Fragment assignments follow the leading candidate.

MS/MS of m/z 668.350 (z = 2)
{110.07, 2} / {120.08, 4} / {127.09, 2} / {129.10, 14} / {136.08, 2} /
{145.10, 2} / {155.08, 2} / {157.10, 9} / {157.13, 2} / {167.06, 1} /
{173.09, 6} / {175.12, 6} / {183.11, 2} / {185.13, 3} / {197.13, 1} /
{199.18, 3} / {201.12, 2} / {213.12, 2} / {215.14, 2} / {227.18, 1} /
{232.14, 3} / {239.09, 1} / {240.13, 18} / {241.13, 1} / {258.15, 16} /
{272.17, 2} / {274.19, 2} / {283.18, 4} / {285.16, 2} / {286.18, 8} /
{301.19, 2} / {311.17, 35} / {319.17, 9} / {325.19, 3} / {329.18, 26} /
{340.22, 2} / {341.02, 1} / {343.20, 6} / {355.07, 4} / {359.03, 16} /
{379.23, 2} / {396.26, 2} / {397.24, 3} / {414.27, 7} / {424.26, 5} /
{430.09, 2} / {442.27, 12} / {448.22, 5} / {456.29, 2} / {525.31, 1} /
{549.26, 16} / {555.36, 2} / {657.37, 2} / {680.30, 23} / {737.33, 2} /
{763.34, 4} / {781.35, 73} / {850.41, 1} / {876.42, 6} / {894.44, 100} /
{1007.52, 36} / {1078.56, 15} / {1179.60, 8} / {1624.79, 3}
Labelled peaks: 175.12: y1 +R; 232.14: y2 +G; 319.17: y3 +S; 448.22: y4 +E; 549.26: y5 +T; 680.30: y6 +M; 781.35: y7 +T; 894.44: y8 +I; 1007.52: y9 +I; 1078.56: y10 +A; 1179.60: y11 +T; 157.10: b2 +GV; 258.15: b3 +T; 329.18: b4 +A; 442.27: b5 +I; 555.36: b6 +I; 763.34: y7-H2O; 876.42: y8-H2O; 240.13: b3-H2O; 311.17: b4-H2O; 424.26: b5-H2O; 129.10: a2; 301.19: a4; 414.27: a5; 145.10: internal-TA-CO; 155.08: internal-TA-H2O; 157.13: internal-AI-CO; 173.09: internal-TA; 183.11: internal-VT-H2O; 185.13: internal-AI; 197.13: internal-IT-H2O; 199.18: internal-II-CO; 201.12: internal-VT; 215.14: internal-IT; 227.18: internal-II; 286.18: internal-TAI
Best match: GVTAIITMTESGR
Confidence: 99%
PTMs: none | Formula: C55H98N16O20S | Theoretical neutral mass: 1334.6864 Da | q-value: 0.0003 | Neutral mass: 1334.685 Da

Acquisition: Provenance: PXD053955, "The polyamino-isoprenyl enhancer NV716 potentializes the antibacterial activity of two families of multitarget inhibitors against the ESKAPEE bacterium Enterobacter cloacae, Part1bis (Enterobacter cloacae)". Sample from Enterobacter cloacae. Cells treated overnight with probe plus NV716 were bead-lysed, clicked to desthiobiotin-PEG3-azide and enriched on streptavidin. Proteins ran briefly into a NuPAGE gel and were trypsin digested. LC-MS/MS ran on a Q Exactive Plus with HCD, label-free quantification. Experimental condition: strain: ATCC 23355; material: cell lysate; extract: streptavidin enrichment of click-labelled proteins. Enzyme: trypsin. The data come from Q Exactive Plus. Fragment m/z values are singly charged equivalents where a charge could be assigned, and as recorded otherwise.